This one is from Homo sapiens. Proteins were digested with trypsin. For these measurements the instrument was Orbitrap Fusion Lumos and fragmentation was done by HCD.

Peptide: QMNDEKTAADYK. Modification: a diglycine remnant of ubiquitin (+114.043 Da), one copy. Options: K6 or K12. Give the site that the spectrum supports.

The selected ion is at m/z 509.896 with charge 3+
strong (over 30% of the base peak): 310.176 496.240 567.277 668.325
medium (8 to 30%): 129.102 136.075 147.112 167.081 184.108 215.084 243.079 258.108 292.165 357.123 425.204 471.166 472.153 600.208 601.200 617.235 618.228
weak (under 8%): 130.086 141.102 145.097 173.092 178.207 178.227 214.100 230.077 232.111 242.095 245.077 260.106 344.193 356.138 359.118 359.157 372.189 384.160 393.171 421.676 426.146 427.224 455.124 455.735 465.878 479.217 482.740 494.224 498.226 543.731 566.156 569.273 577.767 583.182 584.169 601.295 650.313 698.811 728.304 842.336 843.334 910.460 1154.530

The observation of y2 at 310.176, y5 at 567.277 and y6 at 668.325 is consistent with K6 and inconsistent with K12. The site is K6: QMNDEK(gg)TAADYK.

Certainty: high
Peaks accounted for: 310.176 -> y2, 668.325 -> y6, 567.277 -> y5, 496.240 -> y4, 147.112 -> y1, 471.166 -> b4-H2O, 472.153 -> b4-NH3, 600.208 -> b5-H2O, 129.102 -> y1-H2O, 425.204 -> y3, 357.123 -> b3-NH3, 258.108 -> int. AAD, 136.075 -> immonium Y, 292.165 -> y2-H2O, 243.079 -> b2-NH3, 130.086 -> y1-NH3, 359.157 -> int. TAAD, 230.077 -> int. ND, 173.092 -> int. TA, 843.334 -> b6-NH3, 455.735 -> y7^2, 910.460 -> y7, 245.077 -> int. DE, 650.313 -> y6-H2O, 145.097 -> int. TA-CO, 242.095 -> b2-H2O, 421.676 -> b6-H2O^2, 232.111 -> a2, 543.731 -> b9-NH3^2, 260.106 -> b2, 577.767 -> y9^2, 359.118 -> int. NDE, 372.189 -> int. EK(gg), 344.193 -> int. K(gg)T, 479.217 -> y4-NH3, 356.138 -> b3-H2O, 1154.530 -> y9